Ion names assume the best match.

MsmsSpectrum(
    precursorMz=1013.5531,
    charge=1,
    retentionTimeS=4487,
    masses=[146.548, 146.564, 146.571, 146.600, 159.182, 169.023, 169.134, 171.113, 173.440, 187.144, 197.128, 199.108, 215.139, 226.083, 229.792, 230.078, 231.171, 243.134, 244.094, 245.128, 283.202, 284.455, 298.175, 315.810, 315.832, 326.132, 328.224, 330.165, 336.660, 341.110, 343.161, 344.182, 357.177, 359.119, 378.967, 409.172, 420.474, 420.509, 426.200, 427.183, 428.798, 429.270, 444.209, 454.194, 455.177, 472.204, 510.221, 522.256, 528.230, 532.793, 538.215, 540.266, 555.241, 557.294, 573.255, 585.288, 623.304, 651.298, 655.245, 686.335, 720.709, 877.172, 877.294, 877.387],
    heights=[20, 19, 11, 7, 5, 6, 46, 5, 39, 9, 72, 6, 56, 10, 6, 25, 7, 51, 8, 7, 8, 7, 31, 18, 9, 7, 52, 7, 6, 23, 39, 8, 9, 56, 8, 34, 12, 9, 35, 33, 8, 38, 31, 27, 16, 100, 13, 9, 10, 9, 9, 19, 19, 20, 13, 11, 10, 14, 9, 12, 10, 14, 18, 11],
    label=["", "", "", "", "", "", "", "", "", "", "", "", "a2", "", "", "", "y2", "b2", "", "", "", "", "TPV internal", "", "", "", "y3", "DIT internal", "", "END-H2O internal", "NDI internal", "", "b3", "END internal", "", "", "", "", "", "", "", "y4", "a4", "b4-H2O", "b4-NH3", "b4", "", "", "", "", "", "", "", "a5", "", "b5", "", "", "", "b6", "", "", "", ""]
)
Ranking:
* LENDITPVL (0.99)
PTMs: none
Formula: C45H76N10O16
Calculated monoisotopic mass: 1012.5441 Da
Precursor error: +1.7 ppm
Bond coverage: 6 of 8
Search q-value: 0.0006
Measured neutral mass: 1012.546 Da

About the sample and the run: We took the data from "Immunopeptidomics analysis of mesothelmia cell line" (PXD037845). Sample from Homo sapiens. The peptides went into the measurement without being digested by a protease. The data come from Orbitrap Fusion.